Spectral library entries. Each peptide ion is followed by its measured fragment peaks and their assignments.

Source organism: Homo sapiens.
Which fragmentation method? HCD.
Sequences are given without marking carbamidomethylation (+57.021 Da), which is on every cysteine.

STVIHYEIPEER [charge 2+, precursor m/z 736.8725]
1297.638 : 32,
1284.665 : 41 "y10",
1185.590 : 194 "y9",
1169.585 : 30 "b10",
1072.504 : 748 "y8",
943.488 : 106 "b8",
935.445 : 999 "y7",
830.401 : 128 "b7",
772.382 : 447 "y6",
769.352 : 29,
754.369 : 38 "y6-H2O",
727.870 : 54 "prec-H2O++",
727.370 : 29,
719.351 : 18,
714.359 : 41,
701.361 : 92 "b6",
643.340 : 316 "y5",
642.825 : 44 "y10++",
593.297 : 97 "y9++",
546.809 : 97,
546.307 : 76,
543.253 : 97 "int IHYE",
538.297 : 224 "b5",
536.755 : 683 "y8++",
530.257 : 375 "y4",
520.288 : 52 "b5-H2O",
513.229 : 91 "y4-NH3",
510.303 : 131 "a5",
500.281 : 18,
493.271 : 28,
470.223 : 45,
430.171 : 59 "int HYE",
414.213 : 42 "int IHY",
412.160 : 41 "int HYE-H2O",
401.240 : 66 "b4",
373.243 : 43 "a4",
350.217 : 45 "int VIH",
304.161 : 397 "y2",
301.129 : 135 "int HY",
288.155 : 314 "b3",
273.134 : 91 "int HY-CO",
270.144 : 739 "b3-H2O",
251.150 : 180 "int IH",
242.148 : 18,
234.123 : 52,
229.118 : 30,
227.102 : 29 "int PE",
225.122 : 34,
223.154 : 41 "int IH-CO",
201.123 : 78 "int TV",
199.107 : 19 "int PE-CO",
189.086 : 151 "b2",
185.164 : 53,
175.119 : 363 "y1",
171.076 : 94 "b2-H2O",
166.061 : 62,
161.092 : 43 "a2",
158.092 : 29 "y1-NH3",
143.081 : 34,
136.076 : 100 "immonium Y",
129.102 : 75,
120.081 : 18,
116.070 : 46,
110.071 : 565 "immonium H"
Confidence: firm, 99%

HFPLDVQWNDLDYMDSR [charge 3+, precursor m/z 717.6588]
1386.714 : 102,
1315.564 : 74,
1314.530 : 131 "y10",
1129.595 : 108,
1128.453 : 226 "y9",
1037.644 : 170,
1014.419 : 196 "y8",
967.081 : 72,
899.389 : 210 "y7",
896.525 : 103,
889.451 : 68,
837.424 : 380 "b7",
803.406 : 69,
797.457 : 180,
786.306 : 335 "y6",
750.404 : 143,
726.406 : 99,
712.318 : 95,
709.366 : 200 "b6",
693.858 : 155,
671.280 : 286 "y5",
658.339 : 134,
652.387 : 321,
610.297 : 358 "b5",
598.314 : 307,
575.291 : 70,
565.303 : 112,
553.296 : 95 "int PLDVQ",
508.219 : 147 "y4",
495.268 : 72 "b4",
425.238 : 69 "int PLDV",
425.150 : 130,
416.259 : 67,
399.130 : 86,
391.197 : 93,
389.212 : 78,
380.169 : 126,
377.177 : 112 "y3",
376.154 : 105,
342.157 : 75,
326.171 : 102 "int PLD",
315.202 : 99,
297.155 : 78,
285.134 : 459 "b2",
284.101 : 82,
278.113 : 102,
274.117 : 120,
262.150 : 633 "y2",
262.087 : 158,
257.140 : 167 "a2",
244.165 : 299,
229.117 : 210 "int LD",
201.123 : 759 "int LD-CO",
175.118 : 153 "y1",
170.059 : 82,
159.091 : 999 "immonium W",
147.112 : 117,
141.102 : 83,
136.076 : 226 "immonium Y",
132.080 : 111,
130.065 : 175,
129.102 : 271,
120.081 : 718 "immonium F",
110.071 : 240 "immonium H"
Confidence: firm, 99%